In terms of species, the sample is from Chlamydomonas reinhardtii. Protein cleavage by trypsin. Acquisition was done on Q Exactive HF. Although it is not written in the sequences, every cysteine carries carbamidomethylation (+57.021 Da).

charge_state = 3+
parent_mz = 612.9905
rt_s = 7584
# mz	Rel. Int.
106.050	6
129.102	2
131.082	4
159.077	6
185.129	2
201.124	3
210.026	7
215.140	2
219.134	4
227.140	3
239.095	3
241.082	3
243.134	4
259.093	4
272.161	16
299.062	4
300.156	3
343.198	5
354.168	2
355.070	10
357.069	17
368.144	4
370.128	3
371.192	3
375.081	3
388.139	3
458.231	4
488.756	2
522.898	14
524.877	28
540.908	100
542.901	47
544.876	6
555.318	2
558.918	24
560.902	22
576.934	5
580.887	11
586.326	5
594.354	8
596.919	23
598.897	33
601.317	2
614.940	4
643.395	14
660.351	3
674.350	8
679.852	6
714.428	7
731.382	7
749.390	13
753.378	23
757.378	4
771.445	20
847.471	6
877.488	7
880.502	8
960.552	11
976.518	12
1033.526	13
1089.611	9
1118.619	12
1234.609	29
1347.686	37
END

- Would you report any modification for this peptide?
  Modifications to report: none.

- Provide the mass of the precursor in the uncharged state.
  Neutral mass: 1835.950 Da; formula: (m/z − 1.00728) × 3.

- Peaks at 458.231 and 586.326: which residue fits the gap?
  The spacing of 128.095 matches lysine (K), whose residue mass is 128.095.

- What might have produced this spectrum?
  SALADKYKQLEEELLS - high

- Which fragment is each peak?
  106.050: y1 | 131.082: a2 | 159.077: b2 | 201.124: y2-18 | 219.134: y2 | 272.161: b3 | 300.156: internal LAD | 343.198: b4 | 370.128: internal EEE-18 | 371.192: internal QLE | 388.139: internal EEE | 458.231: b5 | 586.326: b6 | 679.852: b12-18^2+ | 731.382: b7-18 | 749.390: b7 | 753.378: b13^2+ | 877.488: b8 | 1118.619: b10 | 1234.609: y10-17